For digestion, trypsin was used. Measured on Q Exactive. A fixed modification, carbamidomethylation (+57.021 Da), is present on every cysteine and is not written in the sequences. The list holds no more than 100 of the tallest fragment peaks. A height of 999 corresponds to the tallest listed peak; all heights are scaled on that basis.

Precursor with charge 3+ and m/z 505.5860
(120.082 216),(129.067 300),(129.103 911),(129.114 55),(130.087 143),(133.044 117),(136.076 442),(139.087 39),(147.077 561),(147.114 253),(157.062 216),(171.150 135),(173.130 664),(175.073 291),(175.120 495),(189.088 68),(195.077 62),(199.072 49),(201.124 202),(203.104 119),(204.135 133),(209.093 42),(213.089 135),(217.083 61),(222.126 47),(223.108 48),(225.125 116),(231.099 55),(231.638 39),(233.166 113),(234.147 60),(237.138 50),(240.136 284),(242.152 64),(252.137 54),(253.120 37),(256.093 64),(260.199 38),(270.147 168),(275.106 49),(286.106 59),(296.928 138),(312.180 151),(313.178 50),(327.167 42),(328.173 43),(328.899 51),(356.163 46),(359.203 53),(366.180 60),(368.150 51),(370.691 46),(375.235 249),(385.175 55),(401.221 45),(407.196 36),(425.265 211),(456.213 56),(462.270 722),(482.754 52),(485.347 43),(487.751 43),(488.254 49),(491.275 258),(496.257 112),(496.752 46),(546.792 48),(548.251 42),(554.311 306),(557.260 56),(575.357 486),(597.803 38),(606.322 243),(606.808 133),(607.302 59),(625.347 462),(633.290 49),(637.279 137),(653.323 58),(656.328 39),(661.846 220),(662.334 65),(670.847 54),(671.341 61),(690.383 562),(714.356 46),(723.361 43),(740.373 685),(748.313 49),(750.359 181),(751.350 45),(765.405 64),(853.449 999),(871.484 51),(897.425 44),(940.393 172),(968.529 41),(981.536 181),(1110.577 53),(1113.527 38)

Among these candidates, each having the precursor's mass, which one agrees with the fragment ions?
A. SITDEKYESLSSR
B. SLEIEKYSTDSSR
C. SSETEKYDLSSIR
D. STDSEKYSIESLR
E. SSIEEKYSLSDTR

The answer is C, SSETEKYDLSSIR.

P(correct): 99%
Assigned peaks: 129.114 is Imm-R | 136.076 is Imm-Y | 147.077 is a2 | 157.062 is b2-H2O | 173.130 is internal LS-CO | 175.073 is b2 | 175.120 is y1 | 189.088 is internal SE-CO | 199.072 is internal SE-H2O | 201.124 is internal LS | 203.104 is internal ET-CO | 213.089 is internal ET-H2O | 217.083 is internal SE | 231.099 is internal ET | 231.638 is y4++ | 286.106 is b3-H2O | 375.235 is y3 | 407.196 is internal KYD | 462.270 is y4 | 482.754 is y8-NH3++ | 491.275 is y8++ | 546.792 is y9-H2O++ | 575.357 is y5 | 597.803 is y10-NH3++ | 606.322 is y10++ | 661.846 is y11-H2O++ | 662.334 is y11-NH3++ | 670.847 is y11++ | 690.383 is y6 | 714.356 is y12++ | 853.449 is y7 | 940.393 is b8 | 981.536 is y8 | 1110.577 is y9